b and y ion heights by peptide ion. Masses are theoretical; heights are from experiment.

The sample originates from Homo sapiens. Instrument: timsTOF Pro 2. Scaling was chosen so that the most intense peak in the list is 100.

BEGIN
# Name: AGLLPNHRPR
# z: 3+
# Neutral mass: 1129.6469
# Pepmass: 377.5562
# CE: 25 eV
#m/z (Th)	Abundance	ion
272.172	46	y2
388.717	100	y6++
445.259	67	y7++
530.312	54	y9++
565.332	26	y4
776.427	17	y6
END

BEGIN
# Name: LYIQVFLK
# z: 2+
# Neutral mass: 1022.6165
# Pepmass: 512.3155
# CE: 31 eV
#m/z (Th)	Abundance	ion
260.197	34	y2
277.155	23	b2
407.265	100	y3
506.334	45	y4
617.366	44	b5
634.392	21	y5
747.476	67	y6
764.434	4	b6
910.540	35	y7
END

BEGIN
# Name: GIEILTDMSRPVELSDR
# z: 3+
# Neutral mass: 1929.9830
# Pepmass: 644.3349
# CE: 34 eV
#m/z (Th)	Abundance	ion
300.155	9	b3
377.178	13	y3
413.239	14	b4
490.262	22	y4
526.324	7	b5
529.783	12	y9++
595.303	13	y10++
619.305	10	y5
627.371	14	b6
652.817	35	y11++
703.341	93	y12++
742.398	13	b7
759.883	100	y13++
815.426	12	y7
816.425	74	y14++
873.439	18	b8
880.946	29	y15++
1116.572	9	b10
END

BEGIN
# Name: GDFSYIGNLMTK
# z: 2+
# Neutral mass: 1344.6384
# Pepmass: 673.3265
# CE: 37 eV
#m/z (Th)	Abundance	ion
248.160	59	y2
320.124	57	b3
379.201	57	y3
407.156	34	b4
492.285	34	y4
570.219	37	b5
606.328	71	y5
663.349	100	y6
683.304	27	b6
776.433	64	y7
939.497	34	y8
967.452	17	b9
1026.529	51	y9
1173.597	27	y10
END

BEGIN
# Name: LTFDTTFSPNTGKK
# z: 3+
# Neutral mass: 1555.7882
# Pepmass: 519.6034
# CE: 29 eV
#m/z (Th)	Abundance	ion
322.690	54	y6++
332.229	31	y3
433.277	58	y4
439.740	55	y8++
477.234	95	b4
540.788	69	y10++
547.320	62	y5
578.282	78	b5
598.301	71	y11++
644.373	84	y6
671.836	50	y12++
722.359	46	y13++
731.405	100	y7
878.473	35	y8
913.430	39	b8
979.521	49	y9
1080.568	19	y10
1124.526	45	b10
1195.595	34	y11
END

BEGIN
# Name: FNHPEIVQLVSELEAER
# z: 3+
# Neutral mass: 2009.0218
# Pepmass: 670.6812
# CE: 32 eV
#m/z (Th)	Abundance	ion
375.199	62	y3
504.241	32	y4
617.325	44	y5
632.838	85	b11++
738.357	18	b6
833.400	100	y7
837.425	43	b7
932.468	48	y8
965.484	81	b8
1078.568	72	b9
END